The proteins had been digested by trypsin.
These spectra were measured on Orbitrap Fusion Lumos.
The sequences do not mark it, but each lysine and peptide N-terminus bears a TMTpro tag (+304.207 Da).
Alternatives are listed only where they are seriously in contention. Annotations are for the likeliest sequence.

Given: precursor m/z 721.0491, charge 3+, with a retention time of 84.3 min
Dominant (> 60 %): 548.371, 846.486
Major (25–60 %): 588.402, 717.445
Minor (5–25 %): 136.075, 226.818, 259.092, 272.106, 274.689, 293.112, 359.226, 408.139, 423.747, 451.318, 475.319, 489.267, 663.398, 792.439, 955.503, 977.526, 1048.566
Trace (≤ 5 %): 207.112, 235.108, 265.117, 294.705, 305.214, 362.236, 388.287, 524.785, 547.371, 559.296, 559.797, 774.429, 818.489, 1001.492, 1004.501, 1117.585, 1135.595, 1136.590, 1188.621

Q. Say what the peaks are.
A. 136.075 = Imm-Y | 207.112 = internal AY-CO | 235.108 = internal AY | 259.092 = internal EE | 265.117 = internal YE-CO | 274.689 = y2++ | 293.112 = internal YE | 305.214 = whole tag | 362.236 = b1 | 408.139 = internal YED | 451.318 = y1 | 475.319 = b2 | 548.371 = y2 | 588.402 = b3 | 663.398 = y3 | 717.445 = b4 | 774.429 = y4-H2O | 792.439 = y4 | 818.489 = a5 | 846.486 = b5 | 955.503 = y5 | 977.526 = b6 | 1048.566 = b7 | 1117.585 = b8-H2O | 1135.595 = b8 | 1136.590 = b8 isotope | 1188.621 = b9-H2O

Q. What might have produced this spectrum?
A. {"GLIEEMASAYEDPK": "99%"}